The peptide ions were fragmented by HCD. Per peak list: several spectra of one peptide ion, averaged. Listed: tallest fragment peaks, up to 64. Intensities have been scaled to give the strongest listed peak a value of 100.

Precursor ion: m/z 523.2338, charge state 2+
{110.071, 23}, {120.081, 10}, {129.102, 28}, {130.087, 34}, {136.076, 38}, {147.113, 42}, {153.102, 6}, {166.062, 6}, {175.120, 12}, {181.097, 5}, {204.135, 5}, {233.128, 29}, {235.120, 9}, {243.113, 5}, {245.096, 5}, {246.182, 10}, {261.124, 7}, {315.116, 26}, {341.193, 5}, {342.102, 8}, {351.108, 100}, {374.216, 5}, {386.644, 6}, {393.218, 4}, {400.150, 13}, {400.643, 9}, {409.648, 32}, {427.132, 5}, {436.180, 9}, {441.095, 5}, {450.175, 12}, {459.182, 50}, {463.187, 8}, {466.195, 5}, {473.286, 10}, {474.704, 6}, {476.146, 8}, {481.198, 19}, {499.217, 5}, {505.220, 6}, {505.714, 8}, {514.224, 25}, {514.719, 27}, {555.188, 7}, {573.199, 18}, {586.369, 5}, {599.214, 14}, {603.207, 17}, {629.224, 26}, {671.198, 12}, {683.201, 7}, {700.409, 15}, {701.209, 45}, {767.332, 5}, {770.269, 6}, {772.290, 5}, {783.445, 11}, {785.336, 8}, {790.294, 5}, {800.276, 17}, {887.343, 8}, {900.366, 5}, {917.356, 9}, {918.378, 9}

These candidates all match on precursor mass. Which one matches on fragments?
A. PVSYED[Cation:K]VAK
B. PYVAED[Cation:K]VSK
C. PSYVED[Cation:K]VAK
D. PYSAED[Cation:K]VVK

Pick D, PYSAED[Cation:K]VVK. Per candidate, the matched b and y ions number 2 for A, 4 for B, 2 for C and 7 for D.

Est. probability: 0.99
Matched peaks: 129.10 y1-H2O; 130.09 y1-NH3; 136.08 Imm-Y; 147.11 y1; 233.13 a2; 243.11 b2-H2O; 246.18 y2; 261.12 b2; 441.10 int SAED[Cation:K]; 466.20 y8-NH3++; 474.70 y8++; 481.20 y4-NH3; 514.22 p-H2O++; 514.72 p-NH3++; 683.20 b6-H2O; 701.21 b6; 767.33 y7-H2O; 772.29 a7; 785.34 y7; 800.28 b7